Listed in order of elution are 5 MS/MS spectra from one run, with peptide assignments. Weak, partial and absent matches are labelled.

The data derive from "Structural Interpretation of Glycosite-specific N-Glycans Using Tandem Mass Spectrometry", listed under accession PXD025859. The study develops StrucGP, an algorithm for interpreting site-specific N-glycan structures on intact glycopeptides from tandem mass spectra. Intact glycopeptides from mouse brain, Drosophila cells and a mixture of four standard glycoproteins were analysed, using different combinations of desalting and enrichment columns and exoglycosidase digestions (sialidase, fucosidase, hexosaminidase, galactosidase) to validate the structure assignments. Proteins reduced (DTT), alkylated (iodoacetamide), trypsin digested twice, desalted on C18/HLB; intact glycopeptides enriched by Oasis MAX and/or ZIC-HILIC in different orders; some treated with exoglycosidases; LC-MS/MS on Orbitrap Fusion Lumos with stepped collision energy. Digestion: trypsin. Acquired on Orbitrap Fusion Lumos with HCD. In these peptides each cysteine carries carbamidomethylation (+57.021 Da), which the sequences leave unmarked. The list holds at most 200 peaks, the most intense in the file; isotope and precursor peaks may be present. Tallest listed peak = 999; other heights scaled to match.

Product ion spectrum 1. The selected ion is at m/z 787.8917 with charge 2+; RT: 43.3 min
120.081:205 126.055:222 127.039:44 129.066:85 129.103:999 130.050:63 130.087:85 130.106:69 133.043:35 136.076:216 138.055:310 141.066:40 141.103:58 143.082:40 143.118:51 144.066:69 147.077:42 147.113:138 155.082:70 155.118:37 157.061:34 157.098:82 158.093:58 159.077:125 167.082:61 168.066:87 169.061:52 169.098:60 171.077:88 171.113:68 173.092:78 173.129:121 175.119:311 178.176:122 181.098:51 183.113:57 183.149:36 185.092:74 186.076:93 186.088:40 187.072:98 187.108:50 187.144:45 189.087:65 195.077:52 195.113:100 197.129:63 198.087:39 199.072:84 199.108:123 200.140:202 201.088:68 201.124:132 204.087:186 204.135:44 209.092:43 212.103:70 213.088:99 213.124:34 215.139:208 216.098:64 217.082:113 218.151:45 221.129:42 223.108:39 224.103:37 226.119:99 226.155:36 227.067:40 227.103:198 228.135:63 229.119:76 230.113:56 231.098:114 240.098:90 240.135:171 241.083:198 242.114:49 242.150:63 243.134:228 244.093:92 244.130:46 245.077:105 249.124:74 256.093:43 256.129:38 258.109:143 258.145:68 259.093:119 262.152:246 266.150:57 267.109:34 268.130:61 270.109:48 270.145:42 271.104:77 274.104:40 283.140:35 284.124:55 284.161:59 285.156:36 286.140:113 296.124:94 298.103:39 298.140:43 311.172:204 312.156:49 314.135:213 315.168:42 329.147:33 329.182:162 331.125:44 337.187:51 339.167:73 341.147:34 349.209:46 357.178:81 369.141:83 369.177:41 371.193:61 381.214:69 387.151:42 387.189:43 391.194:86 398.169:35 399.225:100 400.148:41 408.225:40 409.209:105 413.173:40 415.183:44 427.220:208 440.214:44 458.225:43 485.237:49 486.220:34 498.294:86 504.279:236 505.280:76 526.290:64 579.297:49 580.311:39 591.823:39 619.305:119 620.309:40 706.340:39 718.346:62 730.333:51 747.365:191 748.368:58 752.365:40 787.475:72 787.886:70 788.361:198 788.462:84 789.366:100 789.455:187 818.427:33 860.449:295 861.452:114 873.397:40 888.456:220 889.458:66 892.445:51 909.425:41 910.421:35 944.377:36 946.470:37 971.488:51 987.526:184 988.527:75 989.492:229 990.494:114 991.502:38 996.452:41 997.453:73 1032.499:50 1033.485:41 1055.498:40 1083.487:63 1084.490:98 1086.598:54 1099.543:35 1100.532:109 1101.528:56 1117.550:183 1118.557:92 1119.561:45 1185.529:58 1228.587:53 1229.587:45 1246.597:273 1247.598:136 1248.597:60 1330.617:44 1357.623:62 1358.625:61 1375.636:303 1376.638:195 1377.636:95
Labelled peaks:
175.119	y1 +R
262.152	y2 +S
391.194	y3 +Q(deam)
504.279	y4 +I
619.305	y5 +D
747.365	y6 +Q
860.449	y7 +L
989.492	y8 +E
1117.550	y9 +Q
1246.597	y10 +E
1375.636	y11 +E
752.365	y12^2 +K
200.140	b2 +AK
329.182	b3 +E
458.225	b4 +E
158.093	y1-NH3
730.333	y6-NH3
971.488	y8-H2O
1099.543	y9-H2O
1100.532	y9-NH3
1228.587	y10-H2O
1357.623	y11-H2O
183.113	b2-NH3
311.172	b3-H2O
312.156	b3-NH3
440.214	b4-H2O
787.886	parent^2
357.178	int LQD
369.141	int EEQ-H2O
369.177	int KEE-H2O
371.193	int QEL
387.151	int EEQ
387.189	int KEE
486.220	int ELQD
505.280	y4 13C
620.309	y5 13C
748.368	y6 13C
861.452	y7 13C
990.494	y8 13C
991.502	y8 13C2
1101.528	y9-NH3 13C
1118.557	y9 13C
1119.561	y9 13C2
1229.587	y10-H2O 13C
1247.598	y10 13C
1248.597	y10 13C2
1358.625	y11-H2O 13C
1376.638	y11 13C
1377.636	y11 13C2
Peptide matches: {"AKEEQELQDIQ(deam)SR": "99%"}
Calculated mass: 1573.7584 Da

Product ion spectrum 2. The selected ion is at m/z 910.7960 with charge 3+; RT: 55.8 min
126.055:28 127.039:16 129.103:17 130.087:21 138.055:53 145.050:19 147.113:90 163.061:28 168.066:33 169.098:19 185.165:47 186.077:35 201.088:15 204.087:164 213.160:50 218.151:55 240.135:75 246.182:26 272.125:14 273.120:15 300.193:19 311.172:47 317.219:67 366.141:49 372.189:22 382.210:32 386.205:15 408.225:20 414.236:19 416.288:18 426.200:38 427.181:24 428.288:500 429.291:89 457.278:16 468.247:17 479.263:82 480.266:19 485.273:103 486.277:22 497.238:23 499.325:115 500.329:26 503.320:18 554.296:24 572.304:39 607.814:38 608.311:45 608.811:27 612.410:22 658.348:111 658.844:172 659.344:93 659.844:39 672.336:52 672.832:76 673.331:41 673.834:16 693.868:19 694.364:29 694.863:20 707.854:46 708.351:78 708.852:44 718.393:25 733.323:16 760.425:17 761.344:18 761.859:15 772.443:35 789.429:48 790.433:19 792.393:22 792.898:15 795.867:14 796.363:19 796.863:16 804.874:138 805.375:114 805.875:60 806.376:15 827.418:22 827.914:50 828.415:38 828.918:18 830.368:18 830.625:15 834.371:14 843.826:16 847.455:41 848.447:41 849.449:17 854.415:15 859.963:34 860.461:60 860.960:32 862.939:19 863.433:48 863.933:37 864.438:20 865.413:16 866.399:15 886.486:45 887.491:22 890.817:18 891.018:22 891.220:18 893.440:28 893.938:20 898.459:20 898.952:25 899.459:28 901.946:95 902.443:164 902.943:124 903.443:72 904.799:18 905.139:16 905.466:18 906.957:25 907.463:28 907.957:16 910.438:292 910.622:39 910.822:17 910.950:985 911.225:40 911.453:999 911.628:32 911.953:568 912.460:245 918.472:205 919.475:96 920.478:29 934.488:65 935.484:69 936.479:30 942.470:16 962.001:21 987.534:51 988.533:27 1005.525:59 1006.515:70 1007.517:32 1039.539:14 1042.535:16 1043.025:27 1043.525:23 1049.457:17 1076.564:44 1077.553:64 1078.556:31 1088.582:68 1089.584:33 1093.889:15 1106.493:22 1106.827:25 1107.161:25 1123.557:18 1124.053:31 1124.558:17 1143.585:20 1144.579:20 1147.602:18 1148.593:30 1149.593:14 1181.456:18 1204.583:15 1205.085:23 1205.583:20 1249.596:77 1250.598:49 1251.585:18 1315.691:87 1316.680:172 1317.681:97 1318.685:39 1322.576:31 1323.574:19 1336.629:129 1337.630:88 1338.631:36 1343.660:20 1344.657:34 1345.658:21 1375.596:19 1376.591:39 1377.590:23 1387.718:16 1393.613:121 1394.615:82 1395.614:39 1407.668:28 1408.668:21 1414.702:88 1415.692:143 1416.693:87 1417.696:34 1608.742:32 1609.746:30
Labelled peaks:
147.113	y1 +K
246.182	y2 +V
317.219	y3 +A
416.288	y4 +V
503.320	y5 +S
848.447	y8 +SEQ(deam)
935.484	y9 +S
468.247	y9^2
1006.515	y10 +A
1077.553	y11 +A
1148.593	y12 +A
1316.680	y14 +PA
658.844	y14^2
1387.718	y15 +A
694.364	y15^2
906.957	y19^2
169.098	b2 +AP
240.135	b3 +A
408.225	b5 +PA
479.263	b6 +A
718.393	b9 +PAA
789.429	b10 +A
918.472	b11 +E
1143.585	b13 +PQ
1343.660	b15 +AE
1414.702	b16 +A
129.103	y1-H2O
130.087	y1-NH3
300.193	y3-NH3
904.799	parent-H2O^3
272.125	int AAE
311.172	int APAA
382.210	int PAAAA
426.200	int AEPQ
497.238	int PQAEA
480.266	b6 13C
659.344	y14^2 13C
659.844	y14^2 13C2
694.863	y15^2 13C
790.433	b10 13C
849.449	y8 13C
905.139	parent-H2O^3 13C
905.466	parent-H2O^3 13C2
907.463	y19^2 13C
907.957	y19^2 13C2
919.475	b11 13C
920.478	b11 13C2
1007.517	y10 13C
1078.556	y11 13C
1144.579	b13 13C
1149.593	y12 13C
1317.681	y14 13C
1318.685	y14 13C2
Peptide matches: {"APAPAAPAAAEPQAEAPAAAASSEQ(deam)SVAVK": "25%", "APAPAAPAAAEPQ(deam)AEAPAAAASSEQSVAVK": "15%", "APAPAAPAAAEPQAEAPAAAASSEQSVAVK selected as M+1": "15%"}

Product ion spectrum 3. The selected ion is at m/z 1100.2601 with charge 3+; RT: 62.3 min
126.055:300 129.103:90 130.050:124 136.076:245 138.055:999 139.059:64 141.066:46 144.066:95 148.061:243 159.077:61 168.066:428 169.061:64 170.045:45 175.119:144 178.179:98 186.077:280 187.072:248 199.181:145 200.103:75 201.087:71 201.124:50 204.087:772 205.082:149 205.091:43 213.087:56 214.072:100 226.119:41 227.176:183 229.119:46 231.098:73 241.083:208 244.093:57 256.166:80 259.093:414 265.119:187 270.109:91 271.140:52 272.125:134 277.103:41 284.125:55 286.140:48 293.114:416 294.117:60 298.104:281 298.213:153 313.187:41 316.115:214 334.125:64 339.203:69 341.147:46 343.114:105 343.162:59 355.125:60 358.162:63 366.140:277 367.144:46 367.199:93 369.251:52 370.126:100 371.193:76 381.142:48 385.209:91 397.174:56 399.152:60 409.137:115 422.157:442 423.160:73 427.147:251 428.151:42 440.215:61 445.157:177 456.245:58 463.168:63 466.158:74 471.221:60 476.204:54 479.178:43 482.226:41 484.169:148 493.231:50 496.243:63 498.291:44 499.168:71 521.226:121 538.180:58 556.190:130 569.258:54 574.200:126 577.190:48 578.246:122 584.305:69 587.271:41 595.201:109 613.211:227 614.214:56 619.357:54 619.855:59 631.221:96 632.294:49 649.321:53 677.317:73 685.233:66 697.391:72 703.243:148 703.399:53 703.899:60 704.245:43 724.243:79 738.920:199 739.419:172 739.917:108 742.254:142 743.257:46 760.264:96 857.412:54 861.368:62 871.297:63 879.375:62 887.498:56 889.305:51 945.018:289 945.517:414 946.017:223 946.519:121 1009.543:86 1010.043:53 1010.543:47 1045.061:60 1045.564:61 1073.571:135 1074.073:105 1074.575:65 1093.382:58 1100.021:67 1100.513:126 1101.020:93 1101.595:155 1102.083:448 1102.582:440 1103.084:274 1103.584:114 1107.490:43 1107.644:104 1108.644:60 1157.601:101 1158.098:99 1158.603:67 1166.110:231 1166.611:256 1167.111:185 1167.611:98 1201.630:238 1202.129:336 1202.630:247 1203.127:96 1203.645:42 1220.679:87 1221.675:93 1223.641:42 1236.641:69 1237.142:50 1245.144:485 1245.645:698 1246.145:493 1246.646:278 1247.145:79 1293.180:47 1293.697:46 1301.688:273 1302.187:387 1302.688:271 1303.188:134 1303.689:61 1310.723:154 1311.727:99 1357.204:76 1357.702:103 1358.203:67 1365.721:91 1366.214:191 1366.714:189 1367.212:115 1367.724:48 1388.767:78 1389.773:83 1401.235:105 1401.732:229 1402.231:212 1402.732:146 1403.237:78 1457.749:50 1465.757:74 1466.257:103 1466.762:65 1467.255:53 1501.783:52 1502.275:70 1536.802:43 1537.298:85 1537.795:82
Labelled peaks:
175.119	y1 +R
619.855	y11^2
703.899	y13^2 +PA
945.517	y18^2
1009.543	y19^2 +Q
1045.061	y20^2 +A
1073.571	y21^2 +G
1102.083	y22^2 +G
1166.110	y23^2 +Q
1201.630	y24^2 +A
1245.144	y25^2 +S
1301.688	y26^2 +L
1366.214	y27^2 +Q(deam)
1401.732	y28^2 +A
1465.757	y29^2 +Q
1536.802	y31^2 +AA
227.176	b2 +IL
298.213	b3 +A
369.251	b4 +A
697.391	b7 +QAQ(deam)
1220.679	y11-H2O
1221.675	y11-NH3
1388.767	y13-H2O
1157.601	y23-NH3^2
1236.641	y25-NH3^2
1293.180	y26-NH3^2
1357.204	y27-H2O^2
199.181	a2
256.166	int LAA
271.140	int AAQ
371.193	int PTAT
946.017	y18^2 13C
946.519	y18^2 13C2
1010.043	y19^2 13C
1010.543	y19^2 13C2
1045.564	y20^2 13C
1074.073	y21^2 13C
1074.575	y21^2 13C2
1102.582	y22^2 13C
1103.084	y22^2 13C2
1103.584	y22^2 13C3
1158.098	y23-NH3^2 13C
1158.603	y23-NH3^2 13C2
1166.611	y23^2 13C
1167.111	y23^2 13C2
1167.611	y23^2 13C3
1202.129	y24^2 13C
1202.630	y24^2 13C2
1203.127	y24^2 13C3
1237.142	y25-NH3^2 13C
1245.645	y25^2 13C
1246.145	y25^2 13C2
1246.646	y25^2 13C3
1302.187	y26^2 13C
1302.688	y26^2 13C2
1303.188	y26^2 13C3
1357.702	y27-H2O^2 13C
1358.203	y27-H2O^2 13C2
1366.714	y27^2 13C
1367.212	y27^2 13C2
1367.724	y27^2 13C3
1389.773	y13-H2O 13C
1402.231	y28^2 13C
1402.732	y28^2 13C2
1403.237	y28^2 13C3
1466.257	y29^2 13C
1466.762	y29^2 13C2
1467.255	y29^2 13C3
1537.298	y31^2 13C
1537.795	y31^2 13C2
Peptide matches: {"ILAAQAQ(deam)LSAQGGAQPSVEAPAPPRPTATQ(deam)LTR": "35%", "ILAAQAQ(deam)LSAQGGAQ(deam)PSVEAPAPPRPTATQLTR": "25%", "ILAAQ(deam)AQLSAQGGAQPSVEAPAPPRPTATQ(deam)LTR": "20%", "ILAAQ(deam)AQLSAQGGAQ(deam)PSVEAPAPPRPTATQLTR": "15%"}
Protein's organism: Mus musculus

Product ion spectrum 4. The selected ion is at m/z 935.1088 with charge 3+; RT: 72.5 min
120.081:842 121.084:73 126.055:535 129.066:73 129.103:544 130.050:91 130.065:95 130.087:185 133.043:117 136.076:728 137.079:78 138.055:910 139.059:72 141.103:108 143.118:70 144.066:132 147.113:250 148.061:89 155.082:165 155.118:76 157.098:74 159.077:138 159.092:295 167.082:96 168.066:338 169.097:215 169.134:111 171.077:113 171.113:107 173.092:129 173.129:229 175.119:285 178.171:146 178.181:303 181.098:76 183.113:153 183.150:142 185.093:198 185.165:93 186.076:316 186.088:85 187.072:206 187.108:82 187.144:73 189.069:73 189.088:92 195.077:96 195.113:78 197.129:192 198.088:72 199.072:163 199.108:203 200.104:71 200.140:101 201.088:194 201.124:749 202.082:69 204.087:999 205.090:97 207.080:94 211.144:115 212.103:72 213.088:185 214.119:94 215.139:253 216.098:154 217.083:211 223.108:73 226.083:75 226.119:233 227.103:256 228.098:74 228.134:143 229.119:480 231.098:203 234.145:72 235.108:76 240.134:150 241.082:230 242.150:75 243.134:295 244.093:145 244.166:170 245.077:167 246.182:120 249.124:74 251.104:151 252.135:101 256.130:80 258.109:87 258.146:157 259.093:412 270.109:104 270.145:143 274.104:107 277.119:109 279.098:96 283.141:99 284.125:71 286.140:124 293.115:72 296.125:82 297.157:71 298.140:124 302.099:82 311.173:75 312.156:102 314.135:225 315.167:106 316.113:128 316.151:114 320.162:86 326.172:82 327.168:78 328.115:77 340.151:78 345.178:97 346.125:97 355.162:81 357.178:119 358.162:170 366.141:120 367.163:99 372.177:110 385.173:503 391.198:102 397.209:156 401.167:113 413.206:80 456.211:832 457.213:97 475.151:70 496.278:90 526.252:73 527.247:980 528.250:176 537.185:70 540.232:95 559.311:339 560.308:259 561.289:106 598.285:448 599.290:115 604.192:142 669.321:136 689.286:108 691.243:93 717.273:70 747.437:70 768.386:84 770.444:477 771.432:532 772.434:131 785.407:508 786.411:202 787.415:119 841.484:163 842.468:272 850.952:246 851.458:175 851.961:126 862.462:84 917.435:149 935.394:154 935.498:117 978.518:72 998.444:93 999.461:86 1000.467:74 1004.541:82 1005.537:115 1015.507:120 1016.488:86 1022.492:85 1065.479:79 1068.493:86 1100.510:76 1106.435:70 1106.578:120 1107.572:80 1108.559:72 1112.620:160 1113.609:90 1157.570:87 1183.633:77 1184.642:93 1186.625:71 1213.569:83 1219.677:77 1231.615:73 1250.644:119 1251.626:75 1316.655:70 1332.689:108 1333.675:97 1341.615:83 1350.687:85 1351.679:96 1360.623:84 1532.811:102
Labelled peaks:
147.113	y1 +K
561.289	y5
771.432	y7 +PI
842.468	y8 +A
1005.537	y9 +Y
1106.578	y10 +T
1250.644	y12 +GS
1351.679	y13 +T
229.119	b2 +VE
286.140	b3 +G
401.167	b4 +D
129.103	y1-H2O
130.087	y1-NH3
1333.675	y13-H2O
201.124	a2
258.146	a3
274.104	int GDT
297.157	int SLN-H2O
302.099	int EGD
315.167	int SLN
340.151	int EVQ(deam)-H2O
357.178	int LNE
358.162	int EVQ(deam)
397.209	int PIGE
496.278	int PIGEV
120.081	imm(F)
133.043	imm(C(cam))
136.076	imm(Y)
121.084	imm(F) 13C
137.079	imm(Y) 13C
772.434	y7 13C
1107.572	y10 13C
Peptide matches: {"VEGDTCSLNEFSITGSTYAPIGEVQ(deam)K": "85%"}
Calculated mass: 2802.2906 Da; Protein's organism: Mus musculus

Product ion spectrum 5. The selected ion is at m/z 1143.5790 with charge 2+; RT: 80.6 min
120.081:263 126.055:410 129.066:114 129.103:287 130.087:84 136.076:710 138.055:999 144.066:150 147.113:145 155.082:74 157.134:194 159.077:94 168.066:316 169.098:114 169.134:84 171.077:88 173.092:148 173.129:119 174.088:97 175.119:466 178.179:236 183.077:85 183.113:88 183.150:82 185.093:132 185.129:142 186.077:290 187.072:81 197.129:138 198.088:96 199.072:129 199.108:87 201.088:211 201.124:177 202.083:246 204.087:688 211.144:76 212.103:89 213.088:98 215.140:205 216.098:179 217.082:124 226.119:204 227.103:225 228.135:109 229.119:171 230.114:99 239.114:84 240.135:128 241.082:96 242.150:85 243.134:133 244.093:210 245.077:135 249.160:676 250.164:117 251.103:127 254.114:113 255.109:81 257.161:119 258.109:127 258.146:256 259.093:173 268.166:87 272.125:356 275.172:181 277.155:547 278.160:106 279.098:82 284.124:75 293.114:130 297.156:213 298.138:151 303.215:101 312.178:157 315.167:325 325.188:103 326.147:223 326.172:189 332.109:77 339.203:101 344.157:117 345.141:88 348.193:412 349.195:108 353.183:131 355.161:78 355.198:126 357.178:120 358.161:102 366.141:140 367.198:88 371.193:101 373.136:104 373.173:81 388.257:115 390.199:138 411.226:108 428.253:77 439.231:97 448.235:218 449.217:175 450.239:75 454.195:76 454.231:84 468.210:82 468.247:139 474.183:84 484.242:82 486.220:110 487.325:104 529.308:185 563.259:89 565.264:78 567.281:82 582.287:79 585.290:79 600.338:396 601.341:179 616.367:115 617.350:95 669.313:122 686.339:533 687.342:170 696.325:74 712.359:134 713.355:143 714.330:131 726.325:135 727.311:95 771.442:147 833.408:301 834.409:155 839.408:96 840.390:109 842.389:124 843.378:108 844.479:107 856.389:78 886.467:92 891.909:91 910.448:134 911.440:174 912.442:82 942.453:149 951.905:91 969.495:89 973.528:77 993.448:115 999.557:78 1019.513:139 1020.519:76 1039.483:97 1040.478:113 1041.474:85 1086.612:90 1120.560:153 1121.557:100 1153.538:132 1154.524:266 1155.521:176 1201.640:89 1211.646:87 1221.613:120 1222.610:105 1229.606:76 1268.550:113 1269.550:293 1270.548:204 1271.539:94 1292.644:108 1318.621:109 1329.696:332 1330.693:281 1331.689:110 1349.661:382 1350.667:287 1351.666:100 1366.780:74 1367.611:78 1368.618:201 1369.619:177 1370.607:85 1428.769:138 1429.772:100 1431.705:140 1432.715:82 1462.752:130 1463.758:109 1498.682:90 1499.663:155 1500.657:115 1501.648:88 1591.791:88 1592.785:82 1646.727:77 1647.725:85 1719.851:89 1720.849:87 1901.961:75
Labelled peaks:
147.113	y1 +K
275.172	y2 +Q
388.257	y3 +L
487.325	y4 +V
616.367	y5 +E
844.479	y7 +Q(deam)V
973.528	y8 +E
1086.612	y9 +L
1201.640	y10 +D
1329.696	y12 +GA
1428.769	y13 +V
201.088	b2 +EA
272.125	b3 +A
129.103	y1-H2O
130.087	y1-NH3
257.161	y2-H2O
258.146	y2-NH3
183.077	b2-H2O
254.114	b3-H2O
367.198	b4-H2O
468.247	b5-H2O
582.287	b6-H2O
173.092	a2
1330.693	y12 13C
1331.689	y12 13C2
1429.772	y13 13C
Peptide matches: {"EAALTNEEVGADLEQ(deam)VEVLQK": "85%"}
Calculated mass: 2285.1275 Da